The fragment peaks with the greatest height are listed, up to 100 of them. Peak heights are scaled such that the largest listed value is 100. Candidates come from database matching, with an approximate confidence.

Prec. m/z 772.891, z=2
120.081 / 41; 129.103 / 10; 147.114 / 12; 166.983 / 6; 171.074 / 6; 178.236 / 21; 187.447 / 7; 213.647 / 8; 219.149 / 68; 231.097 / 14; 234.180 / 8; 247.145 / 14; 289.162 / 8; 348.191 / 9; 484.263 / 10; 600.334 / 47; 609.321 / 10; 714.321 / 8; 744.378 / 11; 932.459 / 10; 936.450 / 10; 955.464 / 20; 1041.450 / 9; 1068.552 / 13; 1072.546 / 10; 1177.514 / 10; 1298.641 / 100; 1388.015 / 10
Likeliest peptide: FVTEIW(diox)HPNIEK - strong, 90%
Theoretical neutral mass: 1543.7671 Da
Cleavages seen: 6 of 11
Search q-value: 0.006
Residues the ladder does not order: F1-V2, W6-H7, P8-E11
Matched peaks: 120.08 (F immonium) | 129.10 (y1-18) | 147.11 (y1) | 219.15 (a2) | 231.10 (int(TE)) | 247.15 (b2) | 348.19 (b3) | 600.33 (y5) | 955.46 (y7) | 1068.55 (y8) | 1298.64 (y10)

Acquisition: Organisms in this study: Spodoptera frugiperda and Trichoplusia ni. Recorded for this sample: strain: High Five; material: cells; extract: tryptic peptides, high pH reversed-phase prefractionated; method: MaxQuant Andromeda peak list, HCD FTMS. The digesting enzyme was trypsin. Fragment m/z values are singly charged equivalents where a charge could be assigned, and as recorded otherwise.